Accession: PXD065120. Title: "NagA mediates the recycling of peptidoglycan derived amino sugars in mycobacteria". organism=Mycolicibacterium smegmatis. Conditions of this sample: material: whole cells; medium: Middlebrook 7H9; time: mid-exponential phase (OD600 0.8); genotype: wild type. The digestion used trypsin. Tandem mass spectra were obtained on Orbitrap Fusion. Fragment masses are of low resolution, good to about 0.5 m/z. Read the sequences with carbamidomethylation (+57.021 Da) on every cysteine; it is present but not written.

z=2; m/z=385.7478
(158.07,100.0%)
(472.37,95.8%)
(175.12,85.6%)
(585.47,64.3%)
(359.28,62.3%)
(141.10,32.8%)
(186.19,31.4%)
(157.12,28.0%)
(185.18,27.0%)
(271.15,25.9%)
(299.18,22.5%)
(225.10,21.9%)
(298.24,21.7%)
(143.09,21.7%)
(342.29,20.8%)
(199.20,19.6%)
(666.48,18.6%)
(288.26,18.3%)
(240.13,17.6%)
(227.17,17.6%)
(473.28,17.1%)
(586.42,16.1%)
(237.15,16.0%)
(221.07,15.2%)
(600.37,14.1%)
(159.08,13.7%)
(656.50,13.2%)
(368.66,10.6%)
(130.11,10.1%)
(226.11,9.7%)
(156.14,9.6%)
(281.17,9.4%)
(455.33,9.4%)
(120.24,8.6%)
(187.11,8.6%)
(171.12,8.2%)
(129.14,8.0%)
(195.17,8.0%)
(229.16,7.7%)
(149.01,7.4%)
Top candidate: NALLALR
Estimated confidence: 99%
Other contenders: none
Elemental formula: C34H63N11O9
Precursor error: +0.0 ppm
Explained intensity: 64%
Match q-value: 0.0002
From protein: ATPase family protein associated with various cellular activities (AAA) (MSMEG_6219, A0R5K0)
Protein's organism: Mycolicibacterium smegmatis
Peak annotations:
* 175.12 = y1
* 288.26 = y2
* 359.28 = y3
* 472.37 = y4
* 585.47 = y5
* 656.50 = y6
* 186.19 = b2
* 299.18 = b3
* 157.12 = y1-H2O
* 342.29 = y3-NH3
* 281.17 = b3-H2O
* 158.07 = a2
* 271.15 = a3 or y2-NH3
* 455.33 = y4-NH3 or a5
* 473.28 = y4 isotope
* 586.42 = y5 isotope